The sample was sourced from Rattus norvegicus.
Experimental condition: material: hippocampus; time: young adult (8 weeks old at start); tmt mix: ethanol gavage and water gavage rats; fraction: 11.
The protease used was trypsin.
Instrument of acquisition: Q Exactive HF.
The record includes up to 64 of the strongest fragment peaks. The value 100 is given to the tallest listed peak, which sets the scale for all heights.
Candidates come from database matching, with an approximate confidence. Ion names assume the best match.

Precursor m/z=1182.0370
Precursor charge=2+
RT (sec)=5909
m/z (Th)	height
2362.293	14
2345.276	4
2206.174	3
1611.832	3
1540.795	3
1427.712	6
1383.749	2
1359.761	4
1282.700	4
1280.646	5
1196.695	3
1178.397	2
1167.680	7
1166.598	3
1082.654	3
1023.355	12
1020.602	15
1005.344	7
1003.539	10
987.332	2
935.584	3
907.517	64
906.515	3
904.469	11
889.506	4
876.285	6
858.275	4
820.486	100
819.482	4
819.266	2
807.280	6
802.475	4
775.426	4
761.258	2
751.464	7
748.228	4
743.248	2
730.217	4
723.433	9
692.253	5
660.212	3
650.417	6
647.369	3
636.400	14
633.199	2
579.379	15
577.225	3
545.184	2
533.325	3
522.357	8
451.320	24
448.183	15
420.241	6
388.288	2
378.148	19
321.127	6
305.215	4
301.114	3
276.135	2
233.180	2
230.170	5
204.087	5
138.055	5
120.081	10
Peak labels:
ion	m/z
F immonium	120.081
int. FGA	276.135
int. GAGD	301.114
intact tag	305.215
b2	321.127
b3	378.148
y1	451.320
y2	522.357
y3	579.379
y4	636.400
y5	723.433
y6-H2O	802.475
y6	820.486
y7-H2O	889.506
y7	907.517
y8	1020.602
y9	1167.680
b11-H2O	1178.397
y10	1282.700
y11	1383.749
Peptide matches: {"(ac)-MFGAGDEDDTDFLSPSGGAK(tmtpro)": "very high, 99%"}
Precursor error: -0.0 ppm; Explained intensity: 59%; Protein: peptidylprolyl isomerase (Fkbp15, A0A8I6A7U0); Position in protein: 1-20; Taxon: Rattus norvegicus; Observed mass: 2362.059 Da